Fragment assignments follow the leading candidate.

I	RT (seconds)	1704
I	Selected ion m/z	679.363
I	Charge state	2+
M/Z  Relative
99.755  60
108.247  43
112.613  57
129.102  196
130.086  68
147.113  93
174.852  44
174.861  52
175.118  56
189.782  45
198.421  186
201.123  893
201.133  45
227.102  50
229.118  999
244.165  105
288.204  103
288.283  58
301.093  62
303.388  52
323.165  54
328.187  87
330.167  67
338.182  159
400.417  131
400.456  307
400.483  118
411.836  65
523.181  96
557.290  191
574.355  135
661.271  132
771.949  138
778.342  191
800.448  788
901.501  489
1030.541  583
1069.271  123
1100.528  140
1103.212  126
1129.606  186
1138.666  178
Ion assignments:
147.11 → y1 +K
244.17 → y2 +P
574.36 → y5 +TTK
800.45 → y7 +PE
901.50 → y8 +T
1030.54 → y9 +E
1129.61 → y10 +V
229.12 → b2 +DI
328.19 → b3 +V
129.10 → y1-18
130.09 → y1-17
201.12 → a2
227.10 → PE internal
330.17 → VET internal
557.29 → PETTK internal
Sequences that fit:
1. DIVETPETTKPK: 0.99
Modified residues: none | Elemental formula: C59H100N14O22 | Calculated monoisotopic mass: 1356.7137 Da | Backbone bonds with an ion: 7 of 11 | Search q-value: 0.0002 | Source protein: Protein phosphatase 1 binding protein, putative (A0A3Q0KQ98) | Location: 468-479 | Organism: Schistosoma mansoni | Precursor neutral mass: 1356.711 Da | Order not shown by the fragments: D1-I2, P6-E7, T8-K10

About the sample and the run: Sample source (organism): Schistosoma mansoni. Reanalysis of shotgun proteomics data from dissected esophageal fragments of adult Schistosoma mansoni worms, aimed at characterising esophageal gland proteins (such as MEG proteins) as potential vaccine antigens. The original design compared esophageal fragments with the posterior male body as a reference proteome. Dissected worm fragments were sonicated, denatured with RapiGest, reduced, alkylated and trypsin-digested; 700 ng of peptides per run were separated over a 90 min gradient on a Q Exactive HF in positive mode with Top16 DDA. Protease used: trypsin. Recorded on Q Exactive HF.